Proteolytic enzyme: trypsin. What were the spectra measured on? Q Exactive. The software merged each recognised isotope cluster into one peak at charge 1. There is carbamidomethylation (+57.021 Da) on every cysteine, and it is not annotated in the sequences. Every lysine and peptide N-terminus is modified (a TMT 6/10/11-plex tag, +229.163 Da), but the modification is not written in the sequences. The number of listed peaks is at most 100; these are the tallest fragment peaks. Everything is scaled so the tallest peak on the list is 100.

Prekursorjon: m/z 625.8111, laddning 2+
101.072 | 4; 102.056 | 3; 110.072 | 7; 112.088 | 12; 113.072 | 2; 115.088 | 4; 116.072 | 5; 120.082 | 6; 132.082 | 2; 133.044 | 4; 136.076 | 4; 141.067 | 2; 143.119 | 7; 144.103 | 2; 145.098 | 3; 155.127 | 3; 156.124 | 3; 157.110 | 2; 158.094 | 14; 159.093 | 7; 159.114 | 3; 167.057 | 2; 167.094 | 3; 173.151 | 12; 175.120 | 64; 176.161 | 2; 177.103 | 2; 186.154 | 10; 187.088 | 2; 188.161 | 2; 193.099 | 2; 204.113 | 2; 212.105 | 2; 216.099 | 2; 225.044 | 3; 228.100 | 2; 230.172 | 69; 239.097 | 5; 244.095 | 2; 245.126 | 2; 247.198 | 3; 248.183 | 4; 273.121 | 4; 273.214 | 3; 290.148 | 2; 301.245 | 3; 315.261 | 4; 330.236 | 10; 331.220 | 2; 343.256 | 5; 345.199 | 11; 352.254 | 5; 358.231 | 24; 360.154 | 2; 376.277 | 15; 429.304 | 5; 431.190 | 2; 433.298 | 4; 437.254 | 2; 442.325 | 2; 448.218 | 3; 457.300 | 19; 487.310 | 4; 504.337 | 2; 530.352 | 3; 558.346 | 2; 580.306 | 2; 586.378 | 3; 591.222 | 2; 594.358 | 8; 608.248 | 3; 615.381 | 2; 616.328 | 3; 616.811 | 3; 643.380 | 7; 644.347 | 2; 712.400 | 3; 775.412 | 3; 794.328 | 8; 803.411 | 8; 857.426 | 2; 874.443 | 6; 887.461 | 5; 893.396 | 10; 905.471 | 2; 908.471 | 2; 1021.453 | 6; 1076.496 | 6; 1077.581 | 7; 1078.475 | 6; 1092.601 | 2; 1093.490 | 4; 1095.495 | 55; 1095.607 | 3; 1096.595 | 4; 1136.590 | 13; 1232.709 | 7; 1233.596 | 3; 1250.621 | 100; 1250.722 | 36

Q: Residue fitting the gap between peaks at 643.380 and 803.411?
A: Subtraction gives 160.031, which matches the residue mass of cysteine (C) with carbamidomethylation (160.031).

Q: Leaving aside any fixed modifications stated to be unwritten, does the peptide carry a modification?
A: The answer is no.

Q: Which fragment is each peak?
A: 1250.621 -> precursor, 230.172 -> tag ion, 175.120 -> y1, 358.231 -> b1, 457.300 -> b2, 158.094 -> y1-NH3, 112.088 -> immonium R-NH3, 893.396 -> y7, 330.236 -> a1, 803.411 -> b4, 794.328 -> y6, 159.093 -> immonium W, 643.380 -> b3, 874.443 -> b5, 429.304 -> a2, 101.072 -> immonium Q, 273.121 -> y2-NH3, 133.044 -> immonium C(cam), 608.248 -> y5, 616.811 -> precursor-H2O^2, 448.218 -> y4, 775.412 -> a4, 360.154 -> y3-NH3, 591.222 -> y5-NH3, 290.148 -> y2, 157.110 -> y1-H2O, 615.381 -> a3, 216.099 -> y4-NH3^2, 431.190 -> y4-NH3, 857.426 -> b5-NH3

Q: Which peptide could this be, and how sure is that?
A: QVWCASDR, 0.99